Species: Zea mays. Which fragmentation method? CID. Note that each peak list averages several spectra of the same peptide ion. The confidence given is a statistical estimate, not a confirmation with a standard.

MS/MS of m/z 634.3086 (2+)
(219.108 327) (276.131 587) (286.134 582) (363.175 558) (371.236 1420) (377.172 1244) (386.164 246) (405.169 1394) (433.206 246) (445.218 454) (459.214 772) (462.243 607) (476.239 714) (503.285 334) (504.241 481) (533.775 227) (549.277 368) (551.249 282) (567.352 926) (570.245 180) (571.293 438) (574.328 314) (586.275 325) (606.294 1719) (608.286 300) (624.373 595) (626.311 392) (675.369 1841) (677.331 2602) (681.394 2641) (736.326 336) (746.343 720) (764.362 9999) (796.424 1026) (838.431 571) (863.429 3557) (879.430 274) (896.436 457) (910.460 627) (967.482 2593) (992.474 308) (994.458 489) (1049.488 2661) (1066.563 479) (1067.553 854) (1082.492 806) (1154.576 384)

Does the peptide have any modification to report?
No, nothing to report.

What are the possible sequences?
FAGEVSAGSVGMR [99%]

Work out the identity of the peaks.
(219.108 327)[b2] (276.131 587)[b3] (286.134 582)[int. GEV] (363.175 558)[y3] (371.236 1420)[unassigned] (377.172 1244)[a4] (386.164 246)[unassigned] (405.169 1394)[b4] (433.206 246)[unassigned] (445.218 454)[y4-17] (459.214 772)[unassigned] (462.243 607)[y4] (476.239 714)[a5] (503.285 334)[unassigned] (504.241 481)[b5] (533.775 227)[unassigned] (549.277 368)[y5] (551.249 282)[unassigned] (567.352 926)[unassigned] (570.245 180)[unassigned] (571.293 438)[unassigned] (574.328 314)[unassigned] (586.275 325)[unassigned] (606.294 1719)[y6] (608.286 300)[unassigned] (624.373 595)[unassigned] (626.311 392)[unassigned] (675.369 1841)[unassigned] (677.331 2602)[y7] (681.394 2641)[unassigned] (736.326 336)[unassigned] (746.343 720)[y8-18] (764.362 9999)[y8] (796.424 1026)[unassigned] (838.431 571)[unassigned] (863.429 3557)[y9] (879.430 274)[unassigned] (896.436 457)[unassigned] (910.460 627)[unassigned] (967.482 2593)[unassigned] (992.474 308)[y10] (994.458 489)[unassigned] (1049.488 2661)[y11] (1066.563 479)[unassigned] (1067.553 854)[unassigned] (1082.492 806)[unassigned] (1154.576 384)[unassigned]